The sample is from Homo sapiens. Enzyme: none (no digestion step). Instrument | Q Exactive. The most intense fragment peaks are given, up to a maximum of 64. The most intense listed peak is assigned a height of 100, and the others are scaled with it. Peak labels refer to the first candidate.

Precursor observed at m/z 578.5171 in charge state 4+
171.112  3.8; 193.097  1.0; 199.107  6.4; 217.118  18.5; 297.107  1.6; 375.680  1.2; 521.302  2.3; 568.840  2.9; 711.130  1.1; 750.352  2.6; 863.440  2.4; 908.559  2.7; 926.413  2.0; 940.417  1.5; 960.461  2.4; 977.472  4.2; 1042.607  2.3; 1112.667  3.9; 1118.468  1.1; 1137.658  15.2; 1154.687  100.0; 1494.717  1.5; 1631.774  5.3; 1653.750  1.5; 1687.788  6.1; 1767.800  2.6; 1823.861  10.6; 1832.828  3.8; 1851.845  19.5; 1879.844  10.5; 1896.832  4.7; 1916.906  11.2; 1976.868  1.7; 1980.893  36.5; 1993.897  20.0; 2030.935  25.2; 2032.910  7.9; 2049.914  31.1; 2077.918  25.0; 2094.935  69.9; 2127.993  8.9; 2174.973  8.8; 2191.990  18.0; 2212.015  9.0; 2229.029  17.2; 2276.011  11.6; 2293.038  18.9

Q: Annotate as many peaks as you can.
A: 217.12 is y2 +PT, 199.11 is b2 +TP, 750.35 is b6, 375.68 is b6(2+), 863.44 is b7 +L, 977.47 is b8 +N, 1494.72 is b12, 1631.77 is b13 +H, 1851.85 is b15 +GY, 1980.89 is b16 +E, 2094.94 is b17 +N, 2191.99 is b18 +P, 960.46 is b8-17, 1916.91 is b16-64, 2030.94 is b17-64, 2077.92 is b17-17, 2127.99 is b18-64, 2174.97 is b18-17, 171.11 is a2, 1823.86 is a15

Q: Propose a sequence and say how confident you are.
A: TPEERHLNKM(ox)QNHGYENPT [confident, 99%]

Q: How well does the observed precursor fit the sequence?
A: Compared with the calculated m/z (578.5185), the error amounts to -2.4 ppm.

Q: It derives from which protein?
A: Amyloid beta precursor like protein 2 (APLP2, Q06481), residues 736 to 754.

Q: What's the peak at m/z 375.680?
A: That peak, m/z 375.680, is b6(2+): the first 6 residues (TPEERH), charge 2+.

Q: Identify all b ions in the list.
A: b2, b6, b7, b8, b12, b13, b15, b16, b17 and b18.